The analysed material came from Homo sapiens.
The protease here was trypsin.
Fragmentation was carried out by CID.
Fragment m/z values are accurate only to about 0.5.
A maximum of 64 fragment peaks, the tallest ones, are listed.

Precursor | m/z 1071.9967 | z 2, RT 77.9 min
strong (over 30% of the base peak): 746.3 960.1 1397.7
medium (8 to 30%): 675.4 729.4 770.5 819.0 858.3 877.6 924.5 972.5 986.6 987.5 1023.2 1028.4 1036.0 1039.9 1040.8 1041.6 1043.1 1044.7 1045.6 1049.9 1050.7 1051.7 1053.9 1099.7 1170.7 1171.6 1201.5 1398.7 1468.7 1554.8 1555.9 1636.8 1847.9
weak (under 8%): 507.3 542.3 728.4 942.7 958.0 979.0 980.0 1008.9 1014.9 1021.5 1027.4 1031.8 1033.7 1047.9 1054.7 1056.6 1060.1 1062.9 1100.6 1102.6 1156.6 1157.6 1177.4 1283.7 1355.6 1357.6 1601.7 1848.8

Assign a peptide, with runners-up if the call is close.
SHAPNPAAPVC(cam)PC(cam)LEGFYR
Confidence in the match: secure

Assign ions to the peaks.
y4 = 542.3, y8 = 1041.6, y9 = 1201.5, y11 = 1397.7, y12 = 1468.7, y13²⁺ = 770.5, y14 = 1636.8, y14²⁺ = 819.0, y16 = 1847.9, y17²⁺ = 960.1, y18²⁺ = 1028.4, b5 = 507.3, b7 = 675.4, b8 = 746.3, b10 = 942.7, b11 = 1102.6, b15 = 1601.7, y10-NH3 = 1283.7, b8-H2O = 728.4, b8-NH3 = 729.4, b10-H2O or y16²⁺ = 924.5, y11 isotope = 1398.7, y16 isotope = 1848.8

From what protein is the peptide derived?
Ephrin type-B receptor 6 (EPHB6, O15197), residues 338 to 356.

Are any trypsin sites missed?
No.

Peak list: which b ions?
b5, b7, b8, b10, b11 and b15.

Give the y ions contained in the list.
y4, y8, y9, y11, y12, y13, y14, y16, y17 and y18.